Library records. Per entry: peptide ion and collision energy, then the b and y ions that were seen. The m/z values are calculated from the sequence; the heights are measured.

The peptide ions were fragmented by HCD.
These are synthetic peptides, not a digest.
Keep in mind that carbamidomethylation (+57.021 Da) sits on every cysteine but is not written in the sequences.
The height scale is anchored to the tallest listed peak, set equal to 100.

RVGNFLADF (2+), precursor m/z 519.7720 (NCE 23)
166.09 70 y1
256.18 2 b2
281.11 94 y2
287.66 3 b5++
344.20 30 b6++
352.15 19 y3
379.72 17 b7++
427.24 7 b4
437.23 16 b8++
465.23 5 y4
574.31 46 b5
612.30 2 y5
687.39 60 b6
758.43 100 b7
873.46 77 b8

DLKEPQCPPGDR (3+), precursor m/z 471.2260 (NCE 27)
175.12 10 y1
222.61 3 y4++
229.12 11 b2
271.14 41 y5++
347.17 4 y3
351.16 7 y6++
356.19 12 b6++
357.21 3 b3
436.20 8 b7++
444.22 41 y4
463.71 8 y8++
486.26 16 b4
541.27 100 y5
583.31 4 b5
592.28 23 y10++
701.30 21 y6
711.37 23 b6
871.40 7 b7
926.41 4 y8

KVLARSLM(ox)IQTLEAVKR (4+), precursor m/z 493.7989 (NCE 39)
175.12 55 y1
201.64 4 y3++
228.17 7 b2
237.16 9 y4++
301.68 4 y5++
303.21 24 y2
305.85 4 b8+++
341.25 1 b3
358.23 4 y6++
384.76 15 b7++
402.28 24 y3
408.75 2 y7++
419.92 2 b11+++
458.28 35 b8++
472.78 2 y8++
473.32 71 y4
514.82 18 b9++
578.85 10 b10++
602.36 100 y5
615.36 6 y16+++
629.37 6 b11++
715.45 29 y6
768.51 2 b7
816.49 33 y7
915.54 5 b8
944.55 6 y8

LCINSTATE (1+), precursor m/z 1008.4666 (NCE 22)
274.12 30 b2
501.25 39 b4
508.22 18 y5
588.28 38 b5
622.27 33 y6
689.33 42 b6
735.35 35 y7
760.37 100 b7
861.41 67 b8

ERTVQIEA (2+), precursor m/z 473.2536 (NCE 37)
219.10 4 y2
286.15 3 b2
307.67 4 b5++
387.20 5 b3
486.27 28 b4
614.33 100 b5
727.41 23 b6
856.45 4 b7

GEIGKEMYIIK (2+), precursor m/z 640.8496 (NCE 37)
147.11 100 y1
187.07 68 b2
260.20 72 y2
300.16 10 b3
357.18 6 b4
373.28 16 y3
462.76 7 y7++
485.27 9 b5
491.28 16 y8++
536.34 16 y4
547.82 11 y9++
612.34 1 y10++
614.31 16 b6
667.38 14 y5
745.35 21 b7
796.43 23 y6
908.42 27 b8
924.52 6 y7
981.54 31 y8
1021.50 11 b9
1094.63 5 y9

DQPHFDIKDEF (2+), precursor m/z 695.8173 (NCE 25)
166.09 8 y1
244.09 21 b2
295.13 2 y2
410.16 2 y3
478.20 6 b4
525.75 8 y8++
538.25 8 y4
548.76 8 b9++
574.27 100 y9++
613.28 32 b10++
625.27 5 b5
638.30 10 y10++
651.33 10 y5
740.30 10 b6
766.36 6 y6
853.38 11 b7
913.43 11 y7
981.48 6 b8
1050.49 5 y8
1096.51 5 b9
1147.54 18 y9

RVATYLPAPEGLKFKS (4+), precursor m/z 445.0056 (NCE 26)
106.05 2 y1
234.14 2 y2
340.21 1 y6++
358.54 34 y10+++
381.21 1 y3
396.23 1 y11+++
401.23 5 b7++
428.26 15 b4
453.26 65 y8++
485.28 4 b9++
488.78 12 y9++
509.31 2 y4
537.30 82 y10++
578.31 4 b11++
591.32 100 b5
593.85 3 y11++
679.41 4 y6
704.41 14 b6
801.46 1 b7
808.46 2 y7
905.51 21 y8
976.55 2 y9

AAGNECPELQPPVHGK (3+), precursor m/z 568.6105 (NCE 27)
143.08 13 b2
147.11 3 y1
200.10 3 b3
204.13 4 y2
314.15 2 b4
317.69 30 y6++
341.19 5 y3
440.26 1 y4
443.19 5 b5
537.31 9 y5
551.31 17 y10++
603.22 10 b6
631.32 11 y11++
634.37 100 y6
695.84 4 y12++
700.27 1 b7
752.86 3 y13++
762.43 6 y7
781.38 23 y14++
816.89 4 y15++
829.31 23 b8
875.51 4 y8
942.40 7 b9
1070.46 3 b10
1101.61 9 y10